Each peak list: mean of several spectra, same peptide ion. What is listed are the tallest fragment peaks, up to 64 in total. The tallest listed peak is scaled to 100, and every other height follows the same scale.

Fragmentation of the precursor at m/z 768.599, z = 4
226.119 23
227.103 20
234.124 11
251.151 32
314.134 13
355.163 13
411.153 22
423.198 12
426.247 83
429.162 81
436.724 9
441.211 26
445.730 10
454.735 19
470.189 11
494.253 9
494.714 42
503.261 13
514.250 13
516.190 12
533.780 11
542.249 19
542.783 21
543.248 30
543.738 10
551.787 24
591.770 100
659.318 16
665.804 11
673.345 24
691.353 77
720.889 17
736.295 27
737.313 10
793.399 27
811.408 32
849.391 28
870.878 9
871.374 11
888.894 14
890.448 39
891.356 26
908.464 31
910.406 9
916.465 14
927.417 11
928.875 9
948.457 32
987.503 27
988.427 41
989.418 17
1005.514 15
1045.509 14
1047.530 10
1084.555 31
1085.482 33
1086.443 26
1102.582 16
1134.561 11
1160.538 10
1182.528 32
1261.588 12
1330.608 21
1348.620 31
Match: IHPQSQPQEDTSPESDIPPPPNSS[Phospho]PPGR [likely, 80%]; IHPQSQPQEDTSPESDIPPPPNS[Phospho]SPPGR [long shot, 10%]
Same sequence; the site is what is uncertain.
Species: Mus musculus
Peaks accounted for, assuming the first: 591.770 y11^2, 426.247 y4, 429.162 int(PESD), 691.353 b6, 494.714 y9^2, 988.427 y9, 890.448 y9-98, 1085.482 y10, 251.151 b2, 1182.528 y11, 1348.620 b12, 1084.555 y11-98, 543.248 y10^2, 793.399 y8-98, 987.503 y10-98, 441.211 int(PQSQ), 673.345 b6-18, 226.119 int(PQ), 542.783 y11-98^2, 1330.608 b12-18, 227.103 int(PE), 542.249 int(PESDI), 989.418 y9 isotope, 916.465 b8, 888.894 b16^2, 1045.509 b9, 503.261 int(PPPPN), 514.250 b9-18^2, 314.134 int(SPE), 355.163 int(PQE), 1261.588 b11, 665.804 b12-18^2, 470.189 int(PQED), 445.730 y9-98^2, 1160.538 b10, 494.253 y10-98^2

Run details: The biological source of the sample is Mus musculus. Fragmented by HCD.